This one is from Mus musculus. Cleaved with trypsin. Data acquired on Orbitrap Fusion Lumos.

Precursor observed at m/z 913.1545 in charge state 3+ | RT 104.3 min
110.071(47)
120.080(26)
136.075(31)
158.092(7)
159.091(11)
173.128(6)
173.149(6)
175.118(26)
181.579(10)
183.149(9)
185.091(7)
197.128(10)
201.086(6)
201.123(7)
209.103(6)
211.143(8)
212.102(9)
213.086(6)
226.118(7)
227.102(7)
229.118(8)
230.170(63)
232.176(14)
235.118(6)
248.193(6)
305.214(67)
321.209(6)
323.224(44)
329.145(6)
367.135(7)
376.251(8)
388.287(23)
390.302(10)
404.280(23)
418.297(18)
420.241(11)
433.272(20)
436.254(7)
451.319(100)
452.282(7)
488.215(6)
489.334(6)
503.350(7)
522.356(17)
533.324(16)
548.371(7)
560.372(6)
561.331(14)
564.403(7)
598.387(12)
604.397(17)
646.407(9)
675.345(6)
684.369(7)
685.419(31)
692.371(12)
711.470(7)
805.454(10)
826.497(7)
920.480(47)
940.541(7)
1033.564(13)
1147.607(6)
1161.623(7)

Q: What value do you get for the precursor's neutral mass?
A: It is 2736.442 Da, since (m/z − 1.00728) × 3 gives that value.

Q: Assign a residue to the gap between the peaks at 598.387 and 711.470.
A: The peaks are 113.083 apart, matching leucine or isoleucine (L/I) with residue mass 113.084.

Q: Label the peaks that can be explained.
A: 451.319 y1, 598.387 y2, 711.470 y3, 826.497 y4, 940.541 y5, 433.272 b1, 561.331 b2, 692.371 b3, 805.454 b4, 920.480 b5, 1033.564 b6, 1161.623 b7, 675.345 b3-NH3, 329.145 QAE internal, 367.135 HND internal, 488.215 QMLD internal, 110.071 immonium H, 120.080 immonium F, 305.214 intact tag

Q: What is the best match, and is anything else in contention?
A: [TMTpro]-QQMLDIQAEIDAHNDIFK[TMTpro]
Match confidence: 99%